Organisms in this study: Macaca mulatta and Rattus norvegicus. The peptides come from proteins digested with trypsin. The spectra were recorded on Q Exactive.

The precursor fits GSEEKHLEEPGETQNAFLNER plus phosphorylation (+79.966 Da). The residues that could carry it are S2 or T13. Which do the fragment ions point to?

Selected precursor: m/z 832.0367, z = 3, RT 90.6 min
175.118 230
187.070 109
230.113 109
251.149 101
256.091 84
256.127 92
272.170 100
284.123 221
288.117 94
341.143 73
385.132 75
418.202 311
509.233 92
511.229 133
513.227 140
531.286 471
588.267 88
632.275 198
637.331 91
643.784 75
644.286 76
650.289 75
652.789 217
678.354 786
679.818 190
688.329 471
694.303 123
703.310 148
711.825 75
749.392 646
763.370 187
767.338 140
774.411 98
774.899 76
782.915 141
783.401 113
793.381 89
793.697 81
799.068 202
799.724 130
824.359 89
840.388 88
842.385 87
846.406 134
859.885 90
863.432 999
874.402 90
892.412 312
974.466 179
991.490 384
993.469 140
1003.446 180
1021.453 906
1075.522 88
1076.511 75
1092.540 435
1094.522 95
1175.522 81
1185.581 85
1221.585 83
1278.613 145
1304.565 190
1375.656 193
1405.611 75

Site = S2; peptide = GS[+79.9663]EEKHLEEPGETQNAFLNER. Modification at S2 explains y12^2 at 688.329, y9 at 1092.540 and y12 at 1375.656; modification at T13 does not.

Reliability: 99%
Explained peaks:
* 175.118 = y1
* 187.070 = int GE
* 230.113 = int TQ
* 251.149 = int HL
* 256.091 = b3-H3PO4
* 284.123 = int EPG
* 288.117 = int GET
* 385.132 = b4-H3PO4
* 418.202 = y3
* 509.233 = int HLEE
* 511.229 = b9-H3PO4^2
* 513.227 = b5-H3PO4
* 531.286 = y4
* 588.267 = b11-H3PO4^2
* 650.289 = b6-H3PO4
* 652.789 = b12-H3PO4^2
* 678.354 = y5
* 679.818 = y12-NH3^2
* 688.329 = y12^2
* 703.310 = b13-H3PO4^2
* 749.392 = y6
* 763.370 = b7-H3PO4
* 767.338 = b14-H3PO4^2
* 824.359 = b15-H3PO4^2
* 846.406 = y7-NH3
* 859.885 = b16-H3PO4^2
* 863.432 = y7
* 892.412 = b8-H3PO4
* 974.466 = y8-NH3
* 991.490 = y8
* 1021.453 = b9-H3PO4
* 1075.522 = y9-NH3
* 1092.540 = y9
* 1175.522 = b11-H3PO4
* 1221.585 = y10
* 1278.613 = y11
* 1304.565 = b12-H3PO4
* 1375.656 = y12
* 1405.611 = b13-H3PO4